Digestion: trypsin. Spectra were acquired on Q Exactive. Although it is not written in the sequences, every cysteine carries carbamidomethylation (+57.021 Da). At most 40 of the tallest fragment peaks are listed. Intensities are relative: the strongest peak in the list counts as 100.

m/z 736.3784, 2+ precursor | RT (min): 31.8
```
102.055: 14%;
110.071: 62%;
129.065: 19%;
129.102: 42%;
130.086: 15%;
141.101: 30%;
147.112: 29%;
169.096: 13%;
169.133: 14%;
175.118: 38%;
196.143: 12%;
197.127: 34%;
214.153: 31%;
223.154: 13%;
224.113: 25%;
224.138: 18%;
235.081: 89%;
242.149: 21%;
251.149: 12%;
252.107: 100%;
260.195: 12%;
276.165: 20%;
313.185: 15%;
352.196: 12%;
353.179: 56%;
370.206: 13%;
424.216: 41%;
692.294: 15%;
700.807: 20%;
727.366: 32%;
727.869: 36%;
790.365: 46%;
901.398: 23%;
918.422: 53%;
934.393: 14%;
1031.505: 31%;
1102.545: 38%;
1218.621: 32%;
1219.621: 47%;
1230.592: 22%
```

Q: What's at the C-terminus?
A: Arginine [R].

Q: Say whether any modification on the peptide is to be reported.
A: No, none to report.

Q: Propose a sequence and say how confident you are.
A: QLQAIQGQEAETR (0.99)

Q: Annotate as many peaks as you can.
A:
mz,ion
102.055,immonium E
175.118,y1
214.153,a2
224.138,b2-H2O
242.149,b2
276.165,y2
313.185,internal LQA
352.196,b3-H2O
353.179,b3-NH3
370.206,b3
424.216,b4-NH3
727.366,p-H2O^2
727.869,p-H2O^2 isotope
790.365,y7
901.398,y8-NH3
918.422,y8
1031.505,y9
1102.545,y10
1230.592,y11

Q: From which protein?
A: Rab GTPase-binding effector protein 1 (RABEP1, A0A671VKN7), residues 536 to 548.

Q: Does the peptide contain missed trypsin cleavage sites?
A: Zero missed sites.

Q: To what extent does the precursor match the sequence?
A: From the calculated m/z, 736.3786, an error of -0.3 ppm follows.